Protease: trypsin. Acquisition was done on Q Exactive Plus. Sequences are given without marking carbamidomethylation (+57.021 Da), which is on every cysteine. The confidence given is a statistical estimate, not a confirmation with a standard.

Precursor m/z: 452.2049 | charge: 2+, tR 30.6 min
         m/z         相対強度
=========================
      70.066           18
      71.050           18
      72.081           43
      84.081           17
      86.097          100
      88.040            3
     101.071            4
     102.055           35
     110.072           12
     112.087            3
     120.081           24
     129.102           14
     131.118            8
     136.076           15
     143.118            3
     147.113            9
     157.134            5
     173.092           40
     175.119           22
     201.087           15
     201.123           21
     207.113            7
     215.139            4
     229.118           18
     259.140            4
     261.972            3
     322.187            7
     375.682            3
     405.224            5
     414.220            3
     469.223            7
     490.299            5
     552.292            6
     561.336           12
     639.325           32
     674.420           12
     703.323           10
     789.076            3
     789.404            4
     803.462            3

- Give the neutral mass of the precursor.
  902.395 Da, where the mass equals 2 times (m/z − 1.00728).

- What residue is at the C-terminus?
  Arginine, i.e. R.

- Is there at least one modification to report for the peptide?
  Yes. Modification entry: oxidation on M5.

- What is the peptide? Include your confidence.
  1. AESFM(ox)FR, almost certain, 98%

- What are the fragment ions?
  102.055 [imm E] | 112.087 [imm R-NH3] | 120.081 [imm F] | 173.092 [a2] | 175.119 [y1] | 201.087 [b2] | 322.187 [y2] | 405.224 [y3-CH4SO] | 469.223 [y3] | 552.292 [y4-CH4SO] | 639.325 [y5-CH4SO] | 703.323 [y5]

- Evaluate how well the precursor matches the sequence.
  From the calculated m/z, 452.2051, an error of -0.4 ppm follows.